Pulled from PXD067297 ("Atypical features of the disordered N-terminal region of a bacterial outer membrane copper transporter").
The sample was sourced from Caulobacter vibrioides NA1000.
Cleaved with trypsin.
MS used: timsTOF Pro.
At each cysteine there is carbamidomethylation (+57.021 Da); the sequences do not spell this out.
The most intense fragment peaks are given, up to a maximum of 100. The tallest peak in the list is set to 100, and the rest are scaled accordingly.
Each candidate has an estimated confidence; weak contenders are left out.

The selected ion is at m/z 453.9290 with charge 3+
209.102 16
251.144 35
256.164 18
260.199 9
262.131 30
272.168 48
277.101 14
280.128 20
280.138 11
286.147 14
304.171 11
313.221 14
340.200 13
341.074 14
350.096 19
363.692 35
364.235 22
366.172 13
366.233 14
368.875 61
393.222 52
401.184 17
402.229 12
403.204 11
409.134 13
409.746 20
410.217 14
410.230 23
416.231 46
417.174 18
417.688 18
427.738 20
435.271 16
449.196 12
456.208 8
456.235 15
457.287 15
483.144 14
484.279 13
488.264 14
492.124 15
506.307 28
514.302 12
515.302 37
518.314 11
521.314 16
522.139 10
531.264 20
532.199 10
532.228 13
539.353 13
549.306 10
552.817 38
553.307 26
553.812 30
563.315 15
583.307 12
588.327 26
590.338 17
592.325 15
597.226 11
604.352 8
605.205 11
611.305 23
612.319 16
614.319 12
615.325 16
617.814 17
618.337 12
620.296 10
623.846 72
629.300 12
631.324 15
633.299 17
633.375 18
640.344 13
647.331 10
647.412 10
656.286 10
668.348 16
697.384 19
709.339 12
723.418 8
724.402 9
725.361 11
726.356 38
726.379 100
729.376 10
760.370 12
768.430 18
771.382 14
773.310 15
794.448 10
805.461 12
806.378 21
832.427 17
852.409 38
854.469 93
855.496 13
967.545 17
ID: IAAHIKPDLEPR
Confidence: 0.99
Lower-ranked matches: n/a
Modifications: none | Monoisotopic mass: 1358.7670 Da | Mass error: -1.4 ppm | Matched intensity: 38% | Cleavages seen: 9 of 11 | Taxon: Caulobacter vibrioides | Neutral mass: 1358.765 Da | Residues the ladder does not order: L9-E10, P11-R12
What each peak is: 726.379 (y6); 854.469 (y7); 623.846 (y11++); 368.875 (y9+++); 393.222 (b4); 272.168 (y2); 416.231 (y11+++); 552.817 (y9++); 363.692 (y6++); 506.307 (b5); 588.327 (y10++); 611.305 (y5-H2O); 427.738 (y7++); 256.164 (b3); 967.545 (y8); 615.325 (y11-NH3++); 366.233 (b7++); 484.279 (y8++); 709.339 (y6-NH3); 514.302 (y4); 280.138 (AAH internal)